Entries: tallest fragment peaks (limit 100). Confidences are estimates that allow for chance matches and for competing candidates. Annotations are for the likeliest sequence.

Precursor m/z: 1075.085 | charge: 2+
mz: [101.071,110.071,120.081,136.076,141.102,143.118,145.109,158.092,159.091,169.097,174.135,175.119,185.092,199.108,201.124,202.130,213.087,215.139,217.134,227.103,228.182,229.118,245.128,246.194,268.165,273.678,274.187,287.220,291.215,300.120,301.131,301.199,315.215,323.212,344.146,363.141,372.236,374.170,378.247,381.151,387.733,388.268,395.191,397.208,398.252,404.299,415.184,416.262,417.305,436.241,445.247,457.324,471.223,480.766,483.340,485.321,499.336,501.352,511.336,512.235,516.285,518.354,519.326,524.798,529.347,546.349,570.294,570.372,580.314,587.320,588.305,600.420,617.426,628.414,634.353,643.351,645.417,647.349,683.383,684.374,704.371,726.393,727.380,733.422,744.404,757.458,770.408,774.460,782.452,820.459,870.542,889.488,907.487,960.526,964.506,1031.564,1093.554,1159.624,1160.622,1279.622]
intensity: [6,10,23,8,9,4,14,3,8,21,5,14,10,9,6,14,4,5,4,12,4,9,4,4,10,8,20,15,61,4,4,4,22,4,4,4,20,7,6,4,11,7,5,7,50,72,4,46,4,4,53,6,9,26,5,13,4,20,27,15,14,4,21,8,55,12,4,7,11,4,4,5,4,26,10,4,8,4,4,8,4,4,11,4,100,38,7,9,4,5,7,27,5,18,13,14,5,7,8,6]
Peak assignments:
mz,ion
291.215,y1
404.299,y2
519.326,y3
634.353,y4
733.422,y5
820.459,y6
907.487,y7
964.506,y8
1093.554,y9
1279.622,y10
202.130,b1
315.215,b2
416.262,b3
529.347,b4
628.414,b5
757.458,b6
870.542,b7
274.187,y1-17
398.252,b3-18
511.336,b4-18
174.135,a1
287.220,a2
388.268,a3
501.352,a4
600.420,a5
201.124,int. VE-28
215.139,int. LT
229.118,int. VE
344.146,int. DDI
159.091,immonium W
145.109,cleaved tag
Sequence: [iTRAQ4plex]-GLTLVELWEGSSVDDIK[iTRAQ4plex]
Estimated confidence: 0.99
Elemental formula: C91[13C]6H157N21[15N]2O31; Backbone bonds with an ion: 16 of 16; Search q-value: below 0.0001; Precursor neutral mass: 2148.155 Da; Residues the ladder does not order: none

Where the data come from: Derived from Mus musculus. Sample details: material: sperm; itraq mix: Cmtm4 knockout and wild type. Proteolysis was carried out with trypsin. Which instrument? Q Exactive.